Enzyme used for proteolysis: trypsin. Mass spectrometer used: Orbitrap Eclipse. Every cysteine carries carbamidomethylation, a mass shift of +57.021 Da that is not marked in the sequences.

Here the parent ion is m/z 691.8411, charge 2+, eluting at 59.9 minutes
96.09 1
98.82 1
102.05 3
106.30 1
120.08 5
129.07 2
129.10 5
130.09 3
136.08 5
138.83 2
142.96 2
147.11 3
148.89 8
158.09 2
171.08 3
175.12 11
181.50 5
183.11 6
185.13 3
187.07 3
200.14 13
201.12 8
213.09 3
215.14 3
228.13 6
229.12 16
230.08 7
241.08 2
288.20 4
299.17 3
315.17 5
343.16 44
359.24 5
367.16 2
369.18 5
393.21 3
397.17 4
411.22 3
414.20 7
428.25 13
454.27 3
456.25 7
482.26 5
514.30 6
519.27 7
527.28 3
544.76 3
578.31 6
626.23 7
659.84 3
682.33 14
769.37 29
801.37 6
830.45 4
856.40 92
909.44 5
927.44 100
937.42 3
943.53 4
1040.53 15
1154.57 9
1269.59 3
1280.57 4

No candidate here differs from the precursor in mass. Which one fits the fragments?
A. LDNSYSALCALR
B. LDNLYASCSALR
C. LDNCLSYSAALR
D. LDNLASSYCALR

LDNLASSYCALR, option D. Counting the matched b and y ions gives 9 for A, 11 for B, 8 for C and 15 for D.

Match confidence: very high
Peak annotations:
| m/z | ion |
|---|---|
| 136.08 | imm(Y) |
| 158.09 | y1-NH3 |
| 175.12 | y1 |
| 185.13 | int LA |
| 200.14 | int NL-CO |
| 201.12 | a2 |
| 228.13 | int NL |
| 229.12 | b2 |
| 230.08 | int DN |
| 288.20 | y2 |
| 299.17 | int NLA |
| 315.17 | a3 |
| 343.16 | b3 |
| 359.24 | y3 |
| 414.20 | int DNLA |
| 428.25 | a4 |
| 456.25 | b4 |
| 519.27 | y4 |
| 527.28 | b5 |
| 682.33 | y5 |
| 769.37 | y6 |
| 856.40 | y7 |
| 909.44 | y8-H2O |
| 927.44 | y8 |
| 1040.53 | y9 |
| 1154.57 | y10 |
| 1269.59 | y11 |